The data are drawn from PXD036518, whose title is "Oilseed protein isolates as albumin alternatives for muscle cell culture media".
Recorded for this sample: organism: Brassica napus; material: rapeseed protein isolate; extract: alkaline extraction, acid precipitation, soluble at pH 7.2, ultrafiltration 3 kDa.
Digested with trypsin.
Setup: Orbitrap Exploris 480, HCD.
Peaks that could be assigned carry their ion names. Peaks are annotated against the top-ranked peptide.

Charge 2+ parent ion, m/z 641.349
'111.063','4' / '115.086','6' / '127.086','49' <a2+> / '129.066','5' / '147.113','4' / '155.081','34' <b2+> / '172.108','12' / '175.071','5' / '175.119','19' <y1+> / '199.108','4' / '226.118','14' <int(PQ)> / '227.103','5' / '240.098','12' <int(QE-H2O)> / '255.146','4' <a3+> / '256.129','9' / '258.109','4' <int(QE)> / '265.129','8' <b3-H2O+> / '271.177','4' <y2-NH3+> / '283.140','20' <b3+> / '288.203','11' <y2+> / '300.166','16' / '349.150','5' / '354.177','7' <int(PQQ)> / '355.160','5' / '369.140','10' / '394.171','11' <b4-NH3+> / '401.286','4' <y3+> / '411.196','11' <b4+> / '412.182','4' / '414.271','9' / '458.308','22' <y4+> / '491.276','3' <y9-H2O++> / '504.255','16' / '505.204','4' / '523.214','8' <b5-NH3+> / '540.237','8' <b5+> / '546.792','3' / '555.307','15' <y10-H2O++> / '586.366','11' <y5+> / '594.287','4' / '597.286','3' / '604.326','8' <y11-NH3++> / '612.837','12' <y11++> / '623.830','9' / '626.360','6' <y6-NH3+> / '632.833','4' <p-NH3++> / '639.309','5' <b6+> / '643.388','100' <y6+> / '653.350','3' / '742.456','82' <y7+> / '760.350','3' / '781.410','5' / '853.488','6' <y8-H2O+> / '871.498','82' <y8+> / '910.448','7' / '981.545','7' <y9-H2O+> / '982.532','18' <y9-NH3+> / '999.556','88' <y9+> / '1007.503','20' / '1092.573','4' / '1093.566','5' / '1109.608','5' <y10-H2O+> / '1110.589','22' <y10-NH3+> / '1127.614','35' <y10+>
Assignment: GPQQEVGQGIIR
Confidence: 99%
Chemical formula: C54H92N18O18
Bonds covered: 11 of 11
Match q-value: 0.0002
Organism: Brassica napus
Measured neutral mass: 1280.683 Da